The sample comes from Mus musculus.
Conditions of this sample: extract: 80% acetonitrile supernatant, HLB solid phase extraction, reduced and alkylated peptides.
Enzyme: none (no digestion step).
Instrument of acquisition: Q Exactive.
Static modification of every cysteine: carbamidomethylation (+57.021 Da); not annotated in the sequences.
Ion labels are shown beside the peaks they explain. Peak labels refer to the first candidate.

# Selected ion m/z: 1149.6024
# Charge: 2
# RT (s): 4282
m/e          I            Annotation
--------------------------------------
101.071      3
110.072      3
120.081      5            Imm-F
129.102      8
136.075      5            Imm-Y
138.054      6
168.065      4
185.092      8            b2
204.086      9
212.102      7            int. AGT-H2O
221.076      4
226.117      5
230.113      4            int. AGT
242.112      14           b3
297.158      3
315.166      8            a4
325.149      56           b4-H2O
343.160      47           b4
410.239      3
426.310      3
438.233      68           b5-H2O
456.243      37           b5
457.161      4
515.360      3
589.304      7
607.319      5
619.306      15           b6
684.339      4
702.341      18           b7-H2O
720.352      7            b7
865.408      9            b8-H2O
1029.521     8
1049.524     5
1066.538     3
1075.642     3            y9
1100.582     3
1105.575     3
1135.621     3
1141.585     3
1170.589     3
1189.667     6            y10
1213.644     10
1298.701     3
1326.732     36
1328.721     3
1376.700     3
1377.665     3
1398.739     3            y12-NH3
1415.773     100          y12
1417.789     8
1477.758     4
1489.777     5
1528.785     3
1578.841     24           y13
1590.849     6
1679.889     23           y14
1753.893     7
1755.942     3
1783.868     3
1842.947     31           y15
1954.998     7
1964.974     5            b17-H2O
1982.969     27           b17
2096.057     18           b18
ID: (ac)-AAGTLYTYPENWRAFKALIA, firm, 99%
Modifications: acetylation on the N-terminus
Molecular formula: C109H160N26O29
Error: +2.5 ppm
Share of listed intensity explained: 73%
Bond coverage: 11 of 19
Order not fixed by the main ion series: A1-A2, P9-E10, W12-A17, I19-A20